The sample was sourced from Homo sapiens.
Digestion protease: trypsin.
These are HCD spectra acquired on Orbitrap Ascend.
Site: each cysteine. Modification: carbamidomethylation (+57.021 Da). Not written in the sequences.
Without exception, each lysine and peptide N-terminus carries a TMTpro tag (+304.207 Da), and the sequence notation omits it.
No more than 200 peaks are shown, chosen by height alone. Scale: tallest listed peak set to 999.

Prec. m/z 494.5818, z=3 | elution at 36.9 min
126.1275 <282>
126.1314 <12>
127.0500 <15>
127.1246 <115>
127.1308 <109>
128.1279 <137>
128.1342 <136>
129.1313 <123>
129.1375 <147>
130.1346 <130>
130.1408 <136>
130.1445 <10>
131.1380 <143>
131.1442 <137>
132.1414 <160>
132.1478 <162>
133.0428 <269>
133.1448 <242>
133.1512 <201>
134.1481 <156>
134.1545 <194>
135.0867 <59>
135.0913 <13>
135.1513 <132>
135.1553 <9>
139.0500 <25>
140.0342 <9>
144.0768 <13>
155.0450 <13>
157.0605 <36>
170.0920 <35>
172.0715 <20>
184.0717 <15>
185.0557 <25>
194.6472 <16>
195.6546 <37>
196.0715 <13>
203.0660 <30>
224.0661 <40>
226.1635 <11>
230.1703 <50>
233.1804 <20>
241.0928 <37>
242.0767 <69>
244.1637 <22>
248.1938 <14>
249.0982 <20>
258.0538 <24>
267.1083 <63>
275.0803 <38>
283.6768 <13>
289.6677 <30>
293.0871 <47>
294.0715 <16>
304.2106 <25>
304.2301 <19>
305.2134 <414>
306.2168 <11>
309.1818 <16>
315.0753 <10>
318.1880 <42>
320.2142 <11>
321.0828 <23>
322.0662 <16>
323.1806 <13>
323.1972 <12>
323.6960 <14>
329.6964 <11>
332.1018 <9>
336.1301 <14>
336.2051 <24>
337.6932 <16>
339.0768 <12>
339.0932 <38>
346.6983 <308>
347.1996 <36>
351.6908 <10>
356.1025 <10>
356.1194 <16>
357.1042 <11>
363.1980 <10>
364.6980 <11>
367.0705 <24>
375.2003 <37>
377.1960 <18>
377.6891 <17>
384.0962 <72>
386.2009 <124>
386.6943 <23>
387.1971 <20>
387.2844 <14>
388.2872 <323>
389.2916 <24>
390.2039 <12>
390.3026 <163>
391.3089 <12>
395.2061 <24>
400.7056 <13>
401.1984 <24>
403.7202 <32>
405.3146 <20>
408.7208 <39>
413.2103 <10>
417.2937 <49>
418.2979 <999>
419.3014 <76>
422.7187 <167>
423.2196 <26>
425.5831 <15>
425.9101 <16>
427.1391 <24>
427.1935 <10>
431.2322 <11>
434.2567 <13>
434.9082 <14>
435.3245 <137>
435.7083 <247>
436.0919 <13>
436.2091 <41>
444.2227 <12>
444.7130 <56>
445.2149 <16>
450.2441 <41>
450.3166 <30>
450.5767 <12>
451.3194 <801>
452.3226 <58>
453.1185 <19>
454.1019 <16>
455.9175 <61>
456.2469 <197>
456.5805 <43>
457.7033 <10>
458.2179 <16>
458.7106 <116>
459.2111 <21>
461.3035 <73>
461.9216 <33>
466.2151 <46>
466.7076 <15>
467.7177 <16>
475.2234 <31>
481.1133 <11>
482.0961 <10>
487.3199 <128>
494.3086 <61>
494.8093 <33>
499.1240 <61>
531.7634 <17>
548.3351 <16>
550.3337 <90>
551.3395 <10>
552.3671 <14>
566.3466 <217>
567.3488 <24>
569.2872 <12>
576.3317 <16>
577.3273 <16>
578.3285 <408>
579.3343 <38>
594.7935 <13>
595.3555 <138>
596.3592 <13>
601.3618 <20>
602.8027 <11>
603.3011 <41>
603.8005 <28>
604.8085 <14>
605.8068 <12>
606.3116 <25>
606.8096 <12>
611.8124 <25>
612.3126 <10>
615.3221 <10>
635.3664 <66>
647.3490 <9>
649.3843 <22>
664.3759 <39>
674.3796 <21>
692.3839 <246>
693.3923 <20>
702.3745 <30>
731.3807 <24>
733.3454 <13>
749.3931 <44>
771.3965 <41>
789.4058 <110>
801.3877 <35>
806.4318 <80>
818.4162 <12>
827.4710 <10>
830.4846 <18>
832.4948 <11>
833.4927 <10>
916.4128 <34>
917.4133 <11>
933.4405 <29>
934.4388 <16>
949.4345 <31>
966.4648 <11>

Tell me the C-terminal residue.
Lysine [K].

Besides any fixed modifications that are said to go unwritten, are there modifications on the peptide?
Yes, this peptide carries phosphorylation on S5.

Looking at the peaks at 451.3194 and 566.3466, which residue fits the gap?
gap=115.0272; residue=aspartate (D); residue mass=115.0269

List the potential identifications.
LCNGS(ph)DK
Estimated confidence: 0.99
Could also be: n/a

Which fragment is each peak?
b(1) 418.2979; y(1) 451.3194; tag ion 305.2134; b(2) 578.3285; y(4)-H3PO4²⁺ 346.6983; reporter 126.1275; immonium C(cam) 133.0428; reporter 133.1448; y(2) 566.3466; reporter 133.1512; reporter 134.1545; a(1) 390.3026; reporter 132.1478; reporter 132.1414; reporter 134.1481; reporter 129.1375; reporter 131.1380; reporter 128.1279; reporter 131.1442; reporter 128.1342; reporter 130.1408; reporter 135.1513; reporter 130.1346; reporter 129.1313; reporter 127.1246; reporter 127.1308; a(2) 550.3337; y(5)-H3PO4 806.4318; b(1)+i 419.3014; y(3)-H3PO4 635.3664; y(1)+i 452.3226; b(4) 749.3931; y(3)-H3PO4²⁺ 318.1880; a(3) 664.3759; internal CN 275.0803; b(2)+i 579.3343; y(4)-H3PO4²⁺+i 347.1996; precursor-H3PO4³⁺ 461.9216; y(5)-H3PO4²⁺ 403.7202; b(6)-H3PO4 933.4405; y(2)+i 567.3488; b(4)-H2O 731.3807; internal NG 172.0715; y(2)-H2O 548.3351; b(6)-H3PO4+i 934.4388; y(2)²⁺ 283.6768; y(3) 733.3454; internal NG-CO 144.0768; reporter 126.1314; a(1)+i 391.3089; b(5)-H3PO4 818.4162; y(1)²⁺ 226.1635; tag ion+i 306.2168; y(6)-H3PO4 966.4648; reporter 130.1445; a(2)+i 551.3395; reporter 135.1553; internal CNG 332.1018

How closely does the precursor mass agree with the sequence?
Theory gives m/z 494.5820; the error is then -0.4 ppm.

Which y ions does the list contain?
y1, y2 and y3.

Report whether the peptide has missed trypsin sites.
No.

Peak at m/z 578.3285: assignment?
m/z 578.3285 = b(2); the first 2 residues (LC), charge 1+.